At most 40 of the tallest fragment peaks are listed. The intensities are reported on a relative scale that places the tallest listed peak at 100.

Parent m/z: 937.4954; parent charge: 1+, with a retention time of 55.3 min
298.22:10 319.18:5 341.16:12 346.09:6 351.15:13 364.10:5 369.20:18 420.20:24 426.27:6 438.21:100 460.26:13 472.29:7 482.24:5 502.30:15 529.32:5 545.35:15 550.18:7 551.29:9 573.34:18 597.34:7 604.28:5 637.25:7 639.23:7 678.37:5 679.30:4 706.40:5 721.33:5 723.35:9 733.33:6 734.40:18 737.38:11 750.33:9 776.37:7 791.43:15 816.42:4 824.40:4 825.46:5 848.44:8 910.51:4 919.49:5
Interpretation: LSWLPHGGA [0.99]
Chemical formula: C44H64N12O11
Share of listed intensity explained: 44%
Bond coverage: 8 of 8
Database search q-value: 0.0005
Source protein: Growth/differentiation factor 15 (GDF15, Q99988)
Residues: 21-29
Species: Homo sapiens
Assignments: 341.16: y4+, 438.21: y5+, 551.29: y6+, 597.34: b5+, 706.40: a6+, 734.40: b6+, 737.38: y7+, 791.43: b7+, 824.40: y8+, 848.44: b8+, 919.49: prec-H2O+

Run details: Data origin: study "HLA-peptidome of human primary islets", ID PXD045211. Material from Homo sapiens was analysed. Conditions of this sample: material: pancreatic islets; clinical group: non-diabetic donor; treatment: none (untreated); extract: HLA class I-bound peptides (W6/32 immunoprecipitation). Digestion: none; peptides measured without protease treatment. Acquisition instrument: timsTOF SCP.